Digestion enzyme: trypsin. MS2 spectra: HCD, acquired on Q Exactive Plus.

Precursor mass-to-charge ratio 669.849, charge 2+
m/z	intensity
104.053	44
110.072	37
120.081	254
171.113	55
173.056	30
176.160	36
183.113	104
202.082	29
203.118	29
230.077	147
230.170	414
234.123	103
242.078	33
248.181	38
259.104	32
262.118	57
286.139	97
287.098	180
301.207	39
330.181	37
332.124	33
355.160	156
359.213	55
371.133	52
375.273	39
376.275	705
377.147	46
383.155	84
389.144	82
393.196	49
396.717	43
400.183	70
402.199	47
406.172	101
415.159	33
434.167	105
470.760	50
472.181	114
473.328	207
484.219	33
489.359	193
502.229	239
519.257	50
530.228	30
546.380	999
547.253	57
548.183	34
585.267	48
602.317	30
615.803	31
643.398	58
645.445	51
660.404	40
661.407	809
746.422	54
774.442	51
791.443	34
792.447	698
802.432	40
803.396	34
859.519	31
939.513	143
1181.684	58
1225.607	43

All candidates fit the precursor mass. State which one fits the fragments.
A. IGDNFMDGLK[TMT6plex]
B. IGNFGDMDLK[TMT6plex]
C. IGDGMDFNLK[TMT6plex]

The answer is A. Matched b and y ions by option: 11 for A, 4 for B and 5 for C.

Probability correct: 0.99
Fragment ions: 104.053 is imm(M) | 120.081 is imm(F) | 171.113 is b2 | 173.056 is internal-GD | 202.082 is internal-DN-CO | 230.077 is internal-DN | 230.170 is cleaved tag | 234.123 is internal-NF-CO | 262.118 is internal-NF | 286.139 is b3 | 287.098 is internal-GDN | 376.275 is y1 | 377.147 is internal-DNF | 383.155 is b4-NH3 | 400.183 is b4 | 434.167 is internal-GDNF | 489.359 is y2 | 519.257 is a5 | 530.228 is b5-NH3 | 546.380 is y3 | 547.253 is b5 | 643.398 is y4-H2O | 661.407 is y4 | 774.442 is y5-H2O | 792.447 is y5 | 939.513 is y6 | 1225.607 is y9